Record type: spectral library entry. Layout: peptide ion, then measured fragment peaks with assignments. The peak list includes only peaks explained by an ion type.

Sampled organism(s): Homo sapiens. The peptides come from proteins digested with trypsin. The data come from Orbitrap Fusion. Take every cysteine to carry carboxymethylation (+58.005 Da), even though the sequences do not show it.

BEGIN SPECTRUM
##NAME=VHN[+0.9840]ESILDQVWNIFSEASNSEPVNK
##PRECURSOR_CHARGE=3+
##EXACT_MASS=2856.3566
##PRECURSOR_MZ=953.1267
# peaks
120.081 : 14 (F immonium)
159.092 : 33 (W immonium)
237.136 : 9 (b2)
244.093 : 12 (int DQ)
244.130 : 8 (y2-NH3)
261.157 : 22 (y2)
301.131 : 21 (int WN)
435.189 : 24 (int FSEA)
457.279 : 100 (y4)
663.304 : 10 (b6-H2O)
673.343 : 10 (y6)
681.318 : 14 (b6)
775.388 : 12 (b13++)
794.399 : 14 (b7)
874.426 : 25 (y8)
909.440 : 12 (b8)
945.470 : 15 (y9)
1020.473 : 10 (b9-NH3)
1037.503 : 16 (b9)
1136.561 : 28 (b10)
1161.559 : 21 (y11)
1308.608 : 25 (y12)
END SPECTRUM
Reliability: fairly confident, 90%